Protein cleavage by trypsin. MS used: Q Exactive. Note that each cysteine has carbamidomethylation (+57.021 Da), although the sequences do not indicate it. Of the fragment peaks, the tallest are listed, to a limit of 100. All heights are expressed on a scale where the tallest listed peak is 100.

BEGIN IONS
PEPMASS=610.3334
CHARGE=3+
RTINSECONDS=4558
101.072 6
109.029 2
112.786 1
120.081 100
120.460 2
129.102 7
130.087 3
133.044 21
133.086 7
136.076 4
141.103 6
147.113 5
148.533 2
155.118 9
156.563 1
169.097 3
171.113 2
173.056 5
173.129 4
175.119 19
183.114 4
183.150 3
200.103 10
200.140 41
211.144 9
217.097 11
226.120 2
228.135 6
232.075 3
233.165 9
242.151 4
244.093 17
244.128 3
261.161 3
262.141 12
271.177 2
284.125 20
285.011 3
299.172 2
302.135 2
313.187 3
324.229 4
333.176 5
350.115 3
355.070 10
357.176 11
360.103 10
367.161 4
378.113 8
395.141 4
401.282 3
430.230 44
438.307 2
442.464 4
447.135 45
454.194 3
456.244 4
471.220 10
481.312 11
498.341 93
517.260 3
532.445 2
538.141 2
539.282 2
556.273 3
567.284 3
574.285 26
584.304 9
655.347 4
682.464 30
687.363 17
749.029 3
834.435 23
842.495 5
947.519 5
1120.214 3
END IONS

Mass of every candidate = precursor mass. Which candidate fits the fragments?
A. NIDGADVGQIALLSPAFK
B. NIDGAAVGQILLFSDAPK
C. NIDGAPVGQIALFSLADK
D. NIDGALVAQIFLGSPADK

D, which is NIDGALVAQIFLGSPADK.

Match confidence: 99%
Fragment annotation:
* 101.07 = imm. Q
* 120.08 = imm. F
* 129.10 = y1-H2O
* 130.09 = y1-NH3
* 141.10 = int(PA-CO)
* 147.11 = y1
* 169.10 = int(PA)
* 171.11 = int(VA)
* 173.06 = int(DG)
* 200.10 = int(AQ)
* 200.14 = a2
* 228.14 = b2
* 233.17 = int(IF-CO)
* 242.15 = int(QI)
* 244.09 = int(DGA)
* 244.13 = y2-H2O
* 261.16 = int(IF)
* 262.14 = y2
* 284.13 = int(PAD)
* 299.17 = int(VAQ)
* 313.19 = int(AQI)
* 333.18 = y3
* 357.18 = int(IDGA)
* 430.23 = y4
* 454.19 = b5-NH3
* 471.22 = b5
* 517.26 = y5
* 556.27 = y6-H2O
* 567.28 = b6-NH3
* 574.29 = y6
* 584.30 = b6
* 687.36 = y7
* 834.44 = y8
* 947.52 = y9